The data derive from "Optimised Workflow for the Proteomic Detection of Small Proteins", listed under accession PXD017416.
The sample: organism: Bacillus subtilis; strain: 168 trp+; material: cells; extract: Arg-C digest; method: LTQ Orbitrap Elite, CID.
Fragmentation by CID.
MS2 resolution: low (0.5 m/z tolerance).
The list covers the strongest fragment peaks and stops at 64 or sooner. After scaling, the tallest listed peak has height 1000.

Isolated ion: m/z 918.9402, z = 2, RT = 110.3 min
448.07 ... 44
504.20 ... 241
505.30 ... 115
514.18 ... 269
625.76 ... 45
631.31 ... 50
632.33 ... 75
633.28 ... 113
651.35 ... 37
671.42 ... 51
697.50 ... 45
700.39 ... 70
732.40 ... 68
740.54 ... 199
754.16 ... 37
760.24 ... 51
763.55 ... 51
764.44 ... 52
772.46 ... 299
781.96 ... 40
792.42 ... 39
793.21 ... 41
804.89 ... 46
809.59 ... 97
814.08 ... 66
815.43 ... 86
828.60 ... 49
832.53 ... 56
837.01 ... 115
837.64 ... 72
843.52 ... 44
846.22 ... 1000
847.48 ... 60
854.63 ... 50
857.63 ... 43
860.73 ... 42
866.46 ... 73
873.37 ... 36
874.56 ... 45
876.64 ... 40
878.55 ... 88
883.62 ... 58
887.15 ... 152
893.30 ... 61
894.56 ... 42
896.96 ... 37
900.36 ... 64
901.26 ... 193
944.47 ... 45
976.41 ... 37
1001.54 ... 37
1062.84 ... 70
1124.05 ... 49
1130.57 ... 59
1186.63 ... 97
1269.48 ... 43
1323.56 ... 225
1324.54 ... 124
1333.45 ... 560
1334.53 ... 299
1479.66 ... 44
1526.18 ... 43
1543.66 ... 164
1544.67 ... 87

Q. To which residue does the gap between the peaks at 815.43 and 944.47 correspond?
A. Difference 129.04, in line with glutamate (E) (residue mass 129.04).

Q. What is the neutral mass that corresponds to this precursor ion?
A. Applying (m/z − 1.00728) × 2 yields 1835.866 Da.

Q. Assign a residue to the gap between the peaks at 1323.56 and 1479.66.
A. The two peaks differ by 156.10; this matches arginine (R), residue mass 156.10.

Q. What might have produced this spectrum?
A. SGGGVRPGFEGGQM[+15.9949]PLFQ
Assignment confidence: 99%

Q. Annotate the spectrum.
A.
y4+: 504.20
b6+: 514.18
y5-H2O+: 633.28
y13++: 740.54
b16++: 772.46
y15-H2O++: 809.59
b9+: 815.43
b17-H2O++: 837.01
y8+: 893.30
b10+: 944.47
b11+: 1001.54
b13+: 1186.63
y12+: 1323.56
y12+ isotope: 1324.54
b14+: 1333.45
b14+ isotope: 1334.53
y13+: 1479.66
b16+: 1543.66
b16+ isotope: 1544.67

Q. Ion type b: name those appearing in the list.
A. b6, b9, b10, b11, b13, b14 and b16.

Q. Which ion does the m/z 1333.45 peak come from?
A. That peak, m/z 1333.45, is b14+: the first 14 residues (SGGGVRPGFEGGQM), charge 1+.